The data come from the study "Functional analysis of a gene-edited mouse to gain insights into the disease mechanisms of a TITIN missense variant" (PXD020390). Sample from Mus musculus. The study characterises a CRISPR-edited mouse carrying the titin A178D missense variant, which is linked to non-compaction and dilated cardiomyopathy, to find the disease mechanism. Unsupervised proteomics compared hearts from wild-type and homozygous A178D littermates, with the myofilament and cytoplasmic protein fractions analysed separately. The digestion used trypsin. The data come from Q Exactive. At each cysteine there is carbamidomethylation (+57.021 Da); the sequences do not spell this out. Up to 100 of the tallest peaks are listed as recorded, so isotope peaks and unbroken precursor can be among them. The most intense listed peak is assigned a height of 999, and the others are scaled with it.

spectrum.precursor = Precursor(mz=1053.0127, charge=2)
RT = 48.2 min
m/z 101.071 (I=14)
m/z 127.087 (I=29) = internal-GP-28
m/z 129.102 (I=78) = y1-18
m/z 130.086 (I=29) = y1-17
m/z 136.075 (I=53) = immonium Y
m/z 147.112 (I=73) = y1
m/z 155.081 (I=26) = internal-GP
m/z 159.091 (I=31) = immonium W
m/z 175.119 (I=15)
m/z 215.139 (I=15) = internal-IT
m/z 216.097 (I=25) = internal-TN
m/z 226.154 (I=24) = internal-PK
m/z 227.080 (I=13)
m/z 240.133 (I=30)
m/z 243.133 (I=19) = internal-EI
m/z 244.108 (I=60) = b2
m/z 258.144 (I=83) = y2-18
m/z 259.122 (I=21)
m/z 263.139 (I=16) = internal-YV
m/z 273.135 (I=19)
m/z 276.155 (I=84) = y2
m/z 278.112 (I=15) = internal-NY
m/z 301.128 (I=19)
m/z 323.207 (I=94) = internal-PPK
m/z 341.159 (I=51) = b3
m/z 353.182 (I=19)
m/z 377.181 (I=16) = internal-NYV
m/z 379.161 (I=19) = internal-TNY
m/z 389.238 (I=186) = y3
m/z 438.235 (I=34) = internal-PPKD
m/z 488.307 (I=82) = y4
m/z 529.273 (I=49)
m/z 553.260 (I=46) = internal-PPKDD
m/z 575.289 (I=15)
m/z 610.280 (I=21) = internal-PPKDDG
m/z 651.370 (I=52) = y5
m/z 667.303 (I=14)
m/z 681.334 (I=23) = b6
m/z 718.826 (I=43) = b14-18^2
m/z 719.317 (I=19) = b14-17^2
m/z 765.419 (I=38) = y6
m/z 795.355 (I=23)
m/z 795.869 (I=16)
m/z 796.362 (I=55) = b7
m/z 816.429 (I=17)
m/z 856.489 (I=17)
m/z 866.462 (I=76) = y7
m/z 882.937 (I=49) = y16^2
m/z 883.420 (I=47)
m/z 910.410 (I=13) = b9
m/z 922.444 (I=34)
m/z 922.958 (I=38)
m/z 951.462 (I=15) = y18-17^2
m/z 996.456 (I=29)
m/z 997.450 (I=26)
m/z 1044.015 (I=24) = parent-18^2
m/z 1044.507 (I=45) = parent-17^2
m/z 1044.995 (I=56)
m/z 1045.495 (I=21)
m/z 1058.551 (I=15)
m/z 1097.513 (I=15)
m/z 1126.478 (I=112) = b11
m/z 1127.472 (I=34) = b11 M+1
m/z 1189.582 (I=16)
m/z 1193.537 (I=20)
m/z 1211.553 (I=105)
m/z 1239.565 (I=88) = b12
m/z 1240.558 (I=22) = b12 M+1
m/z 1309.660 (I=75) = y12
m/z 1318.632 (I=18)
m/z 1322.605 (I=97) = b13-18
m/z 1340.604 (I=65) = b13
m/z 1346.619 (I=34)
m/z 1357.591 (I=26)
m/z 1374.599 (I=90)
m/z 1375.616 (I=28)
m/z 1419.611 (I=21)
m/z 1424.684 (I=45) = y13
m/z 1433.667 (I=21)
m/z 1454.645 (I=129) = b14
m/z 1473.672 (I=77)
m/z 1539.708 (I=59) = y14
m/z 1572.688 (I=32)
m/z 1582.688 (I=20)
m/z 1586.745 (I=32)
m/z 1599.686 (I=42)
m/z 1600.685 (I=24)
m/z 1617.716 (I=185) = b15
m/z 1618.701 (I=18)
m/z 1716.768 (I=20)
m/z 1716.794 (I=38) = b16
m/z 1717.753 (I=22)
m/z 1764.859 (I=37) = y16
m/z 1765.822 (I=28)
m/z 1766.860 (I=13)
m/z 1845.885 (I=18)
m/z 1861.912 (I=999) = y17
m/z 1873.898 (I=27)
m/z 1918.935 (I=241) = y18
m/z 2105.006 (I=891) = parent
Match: WGPPKDDGGSEITNYVLEK 99%
Elemental formula: C94H141N23O32
Theoretical neutral mass: 2104.0113 Da
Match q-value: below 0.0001
Protein: Titin (Ttn, A2ASS6)
Protein positions: 21886-21904
Organism: Mus musculus